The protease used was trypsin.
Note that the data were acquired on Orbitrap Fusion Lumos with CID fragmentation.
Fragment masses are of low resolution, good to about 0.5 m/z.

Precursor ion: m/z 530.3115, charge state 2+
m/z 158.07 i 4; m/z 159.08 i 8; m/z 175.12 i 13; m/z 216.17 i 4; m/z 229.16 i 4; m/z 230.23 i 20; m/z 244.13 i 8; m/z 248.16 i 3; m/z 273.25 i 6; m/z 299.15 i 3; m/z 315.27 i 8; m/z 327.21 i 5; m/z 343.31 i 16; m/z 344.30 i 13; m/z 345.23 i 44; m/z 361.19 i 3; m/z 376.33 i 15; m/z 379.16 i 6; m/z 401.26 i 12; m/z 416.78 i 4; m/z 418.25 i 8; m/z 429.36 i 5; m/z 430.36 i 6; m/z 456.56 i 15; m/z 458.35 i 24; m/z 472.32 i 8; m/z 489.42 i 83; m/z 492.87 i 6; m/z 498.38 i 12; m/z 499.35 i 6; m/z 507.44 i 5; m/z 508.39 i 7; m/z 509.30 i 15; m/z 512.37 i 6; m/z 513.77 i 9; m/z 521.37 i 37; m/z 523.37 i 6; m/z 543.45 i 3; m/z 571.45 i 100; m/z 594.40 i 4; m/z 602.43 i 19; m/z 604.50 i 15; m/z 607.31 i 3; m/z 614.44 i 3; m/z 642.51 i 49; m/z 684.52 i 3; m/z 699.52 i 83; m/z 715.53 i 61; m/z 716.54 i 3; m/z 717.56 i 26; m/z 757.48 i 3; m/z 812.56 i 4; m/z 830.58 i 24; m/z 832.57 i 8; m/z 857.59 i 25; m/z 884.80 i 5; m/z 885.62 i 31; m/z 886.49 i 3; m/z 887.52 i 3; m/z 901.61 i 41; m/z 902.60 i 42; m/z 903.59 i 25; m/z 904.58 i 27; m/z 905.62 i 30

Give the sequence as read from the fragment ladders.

Since the precursor at m/z 530.3115 has charge 2+, its neutral mass is 1058.608 Da.

y series | from C-terminus | start H2O + H+ (19.018):
y1 175.12: +156.10 = R
y2 361.19: +186.07 = W
y3 418.25: +57.06 = G
y4 489.42: +71.17 = A
y5 602.43: +113.01 = L/I
y6 715.53: +113.10 = L/I
Last y ion to whole peptide (MH+): 344.09 = D with the terminal +229.16

Reading from the N-terminal end, the b series starts at a proton (1.007):
b1 345.23: +344.22 = D with the terminal +229.16
b2 458.35: +113.12 = L/I
b3 571.45: +113.10 = L/I
b4 642.51: +71.06 = A
b5 699.52: +57.01 = G
b6 885.62: +186.10 = W
From the final b ion to the full peptide (MH+, water subtracted): 155.99 = R

Sequence matched: (+229.16)-DLLAGWR (theoretical mass 1058.608 Da). The masses do not tell L from I, so that choice is not read from the ladders.

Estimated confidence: almost certain
Marked peaks:
m/z 175.12: y1
m/z 361.19: y2
m/z 418.25: y3
m/z 489.42: y4
m/z 602.43: y5
m/z 715.53: y6
m/z 345.23: b1
m/z 458.35: b2
m/z 571.45: b3
m/z 642.51: b4
m/z 699.52: b5
m/z 885.62: b6
m/z 343.31: y2-H2O
m/z 401.26: y3-NH3
m/z 472.32: y4-NH3
m/z 430.36: a2
m/z 543.45: a3
m/z 614.44: a4
m/z 857.59: a6
m/z 521.37: precursor-H2O++
m/z 159.08: imm W
m/z 716.54: y6 isotope
m/z 886.49: b6 isotope